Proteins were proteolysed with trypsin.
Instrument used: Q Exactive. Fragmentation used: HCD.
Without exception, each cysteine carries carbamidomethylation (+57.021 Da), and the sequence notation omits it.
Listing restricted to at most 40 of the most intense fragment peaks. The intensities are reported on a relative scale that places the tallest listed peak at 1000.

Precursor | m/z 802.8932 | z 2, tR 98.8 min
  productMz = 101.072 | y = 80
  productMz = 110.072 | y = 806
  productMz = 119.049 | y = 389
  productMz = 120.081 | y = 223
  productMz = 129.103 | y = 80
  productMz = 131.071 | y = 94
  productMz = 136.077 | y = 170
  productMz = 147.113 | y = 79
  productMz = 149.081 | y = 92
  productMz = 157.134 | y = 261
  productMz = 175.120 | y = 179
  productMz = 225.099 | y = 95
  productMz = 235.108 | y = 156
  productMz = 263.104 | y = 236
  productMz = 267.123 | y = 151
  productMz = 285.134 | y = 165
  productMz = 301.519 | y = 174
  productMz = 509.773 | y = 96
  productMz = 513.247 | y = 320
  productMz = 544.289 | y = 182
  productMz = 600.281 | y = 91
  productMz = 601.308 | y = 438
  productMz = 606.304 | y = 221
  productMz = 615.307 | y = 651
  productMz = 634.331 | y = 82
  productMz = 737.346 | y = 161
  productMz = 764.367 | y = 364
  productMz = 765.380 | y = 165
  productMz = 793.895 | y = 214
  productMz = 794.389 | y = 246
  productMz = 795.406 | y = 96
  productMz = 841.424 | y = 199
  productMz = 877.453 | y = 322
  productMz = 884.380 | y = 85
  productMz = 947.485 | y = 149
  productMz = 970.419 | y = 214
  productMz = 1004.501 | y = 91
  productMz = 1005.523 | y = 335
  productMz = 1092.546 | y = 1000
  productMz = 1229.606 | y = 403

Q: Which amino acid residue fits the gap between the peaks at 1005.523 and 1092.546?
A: Gap 87.023: serine (S), residue mass 87.032.

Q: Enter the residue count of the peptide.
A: Residues: 14.

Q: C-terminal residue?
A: The residue is arginine (R).

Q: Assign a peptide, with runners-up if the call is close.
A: DFIHSQLYGPGTNR
Estimated probability: 0.99
Next best: n/a

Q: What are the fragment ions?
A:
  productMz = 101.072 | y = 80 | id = Q immonium
  productMz = 110.072 | y = 806 | id = H immonium
  productMz = 119.049 | y = 389 | id = n/a
  productMz = 120.081 | y = 223 | id = F immonium
  productMz = 129.103 | y = 80 | id = n/a
  productMz = 131.071 | y = 94 | id = n/a
  productMz = 136.077 | y = 170 | id = Y immonium
  productMz = 147.113 | y = 79 | id = n/a
  productMz = 149.081 | y = 92 | id = n/a
  productMz = 157.134 | y = 261 | id = n/a
  productMz = 175.120 | y = 179 | id = y1
  productMz = 225.099 | y = 95 | id = HS internal
  productMz = 235.108 | y = 156 | id = a2
  productMz = 263.104 | y = 236 | id = b2
  productMz = 267.123 | y = 151 | id = n/a
  productMz = 285.134 | y = 165 | id = n/a
  productMz = 301.519 | y = 174 | id = n/a
  productMz = 509.773 | y = 96 | id = n/a
  productMz = 513.247 | y = 320 | id = b4
  productMz = 544.289 | y = 182 | id = y5
  productMz = 600.281 | y = 91 | id = b5
  productMz = 601.308 | y = 438 | id = y6
  productMz = 606.304 | y = 221 | id = y11-H2O 2+
  productMz = 615.307 | y = 651 | id = y11 2+
  productMz = 634.331 | y = 82 | id = n/a
  productMz = 737.346 | y = 161 | id = n/a
  productMz = 764.367 | y = 364 | id = y7
  productMz = 765.380 | y = 165 | id = n/a
  productMz = 793.895 | y = 214 | id = p-H2O 2+
  productMz = 794.389 | y = 246 | id = p-NH3 2+
  productMz = 795.406 | y = 96 | id = n/a
  productMz = 841.424 | y = 199 | id = b7
  productMz = 877.453 | y = 322 | id = y8
  productMz = 884.380 | y = 85 | id = n/a
  productMz = 947.485 | y = 149 | id = n/a
  productMz = 970.419 | y = 214 | id = n/a
  productMz = 1004.501 | y = 91 | id = n/a
  productMz = 1005.523 | y = 335 | id = y9
  productMz = 1092.546 | y = 1000 | id = y10
  productMz = 1229.606 | y = 403 | id = y11

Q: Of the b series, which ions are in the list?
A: b2, b4, b5 and b7.

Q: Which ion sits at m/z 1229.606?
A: m/z: 1229.606 | Ion: y11 | Description: the last 11 residues (HSQLYGPGTNR), charge 1+

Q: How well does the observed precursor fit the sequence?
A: The calculated m/z comes out at 802.8944, for an error of -1.5 ppm.